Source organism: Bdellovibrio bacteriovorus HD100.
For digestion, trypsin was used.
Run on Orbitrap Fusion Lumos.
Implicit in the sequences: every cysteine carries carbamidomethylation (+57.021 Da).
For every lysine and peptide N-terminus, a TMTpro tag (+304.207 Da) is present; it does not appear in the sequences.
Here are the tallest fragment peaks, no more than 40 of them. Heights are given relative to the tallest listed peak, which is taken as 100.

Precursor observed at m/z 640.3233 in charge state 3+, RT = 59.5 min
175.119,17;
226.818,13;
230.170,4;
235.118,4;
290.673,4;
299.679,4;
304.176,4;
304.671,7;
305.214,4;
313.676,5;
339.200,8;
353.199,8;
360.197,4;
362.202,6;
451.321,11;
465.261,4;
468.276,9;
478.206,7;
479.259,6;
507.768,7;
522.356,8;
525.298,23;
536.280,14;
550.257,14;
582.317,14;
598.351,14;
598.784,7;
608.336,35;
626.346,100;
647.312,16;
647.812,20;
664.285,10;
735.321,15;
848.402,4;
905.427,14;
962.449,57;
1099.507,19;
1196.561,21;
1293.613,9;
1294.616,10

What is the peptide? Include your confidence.
YGTPPHGGIAWGMDR
How sure: 99%

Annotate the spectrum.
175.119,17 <y1>;
226.818,13 <?>;
230.170,4 <?>;
235.118,4 <int(PH)>;
290.673,4 <?>;
299.679,4 <?>;
304.176,4 <?>;
304.671,7 <?>;
305.214,4 <cleaved tag>;
313.676,5 <?>;
339.200,8 <?>;
353.199,8 <?>;
360.197,4 <?>;
362.202,6 <?>;
451.321,11 <?>;
465.261,4 <?>;
468.276,9 <b1>;
478.206,7 <y4>;
479.259,6 <b6++>;
507.768,7 <b7++>;
522.356,8 <?>;
525.298,23 <b2>;
536.280,14 <b8++>;
550.257,14 <y10++>;
582.317,14 <?>;
598.351,14 <a3>;
598.784,7 <y11++>;
608.336,35 <b3-H2O>;
626.346,100 <b3>;
647.312,16 <y12++>;
647.812,20 <y12++ iso1>;
664.285,10 <y5>;
735.321,15 <y6>;
848.402,4 <y7>;
905.427,14 <y8>;
962.449,57 <y9>;
1099.507,19 <y10>;
1196.561,21 <y11>;
1293.613,9 <y12>;
1294.616,10 <y12 iso1>